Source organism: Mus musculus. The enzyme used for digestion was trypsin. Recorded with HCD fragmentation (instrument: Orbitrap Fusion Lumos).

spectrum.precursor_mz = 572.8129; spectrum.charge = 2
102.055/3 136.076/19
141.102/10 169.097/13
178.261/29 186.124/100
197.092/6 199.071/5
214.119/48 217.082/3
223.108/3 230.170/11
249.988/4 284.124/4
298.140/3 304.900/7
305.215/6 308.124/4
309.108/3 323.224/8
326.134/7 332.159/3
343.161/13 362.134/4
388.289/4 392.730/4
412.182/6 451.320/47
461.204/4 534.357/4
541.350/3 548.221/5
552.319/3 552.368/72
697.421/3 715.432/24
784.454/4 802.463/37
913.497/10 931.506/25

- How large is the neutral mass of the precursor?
  1143.611 Da, the result of (m/z minus 1.00728) times 2.

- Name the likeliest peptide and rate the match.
  NVESYTK(+304.21) (near certain, 99%)

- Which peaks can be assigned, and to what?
  451.320 [y1], 552.368 [y2], 715.432 [y3], 802.463 [y4], 931.506 [y5], 214.119 [b2], 343.161 [b3], 534.357 [y2-H2O], 697.421 [y3-H2O], 784.454 [y4-H2O], 392.730 [y4-H2O^2], 913.497 [y5-H2O], 197.092 [b2-NH3], 326.134 [b3-NH3], 412.182 [b4-H2O], 186.124 [a2], 199.071 [int. ES-H2O], 217.082 [int. ES], 102.055 [immonium E], 136.076 [immonium Y], 305.215 [intact tag]